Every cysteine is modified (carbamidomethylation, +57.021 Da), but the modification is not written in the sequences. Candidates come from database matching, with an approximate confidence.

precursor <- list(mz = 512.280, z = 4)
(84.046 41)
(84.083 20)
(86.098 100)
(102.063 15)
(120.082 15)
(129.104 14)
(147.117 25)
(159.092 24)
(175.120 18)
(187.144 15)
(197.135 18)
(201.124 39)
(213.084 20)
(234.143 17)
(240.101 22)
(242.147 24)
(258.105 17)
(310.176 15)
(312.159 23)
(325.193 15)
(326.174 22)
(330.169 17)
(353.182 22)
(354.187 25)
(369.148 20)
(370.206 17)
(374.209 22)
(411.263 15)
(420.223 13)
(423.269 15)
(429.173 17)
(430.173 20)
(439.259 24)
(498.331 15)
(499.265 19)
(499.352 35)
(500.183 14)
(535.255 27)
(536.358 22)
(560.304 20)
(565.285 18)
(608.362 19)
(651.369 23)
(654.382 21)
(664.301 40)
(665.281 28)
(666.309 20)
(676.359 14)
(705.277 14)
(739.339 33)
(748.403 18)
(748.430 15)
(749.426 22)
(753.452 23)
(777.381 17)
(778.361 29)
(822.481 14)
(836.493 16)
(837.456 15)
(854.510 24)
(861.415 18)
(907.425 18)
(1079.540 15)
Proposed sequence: DLTKPVVTISDEPDILYK
ID confidence: 90%
Mods: none; Elemental formula: C93H152N20O31; Calculated monoisotopic mass: 2045.0932 Da; Share of listed intensity explained: 37%; Bonds covered: 11 of 17; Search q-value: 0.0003; Protein match: Small ribosomal subunit protein uS10m (MRPS10, P82664)
Peak annotations:
- y1, 147.117
- y2, 310.176
- y3, 423.269
- y4, 536.358
- y5, 651.369
- y6, 748.430
- y9, 1079.540
- b3, 330.169
- b6, 654.382
- b7, 753.452
- b8, 854.510
- y1-H2O, 129.104
- b3-H2O, 312.159
- b8-H2O, 836.493
- b8-NH3, 837.456
- a2, 201.124
- PDI internal, 326.174
- PDIL internal, 439.259
- E-H2O immonium, 84.046
- L/I immonium, 86.098

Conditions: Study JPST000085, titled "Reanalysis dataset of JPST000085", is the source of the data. Sample organism: Homo sapiens. Sample conditions: strain: 585A1 induced pluripotent stem cell line; material: cells. Proteins were subjected to digestion with trypsin. The instrument used was TripleTOF 5600.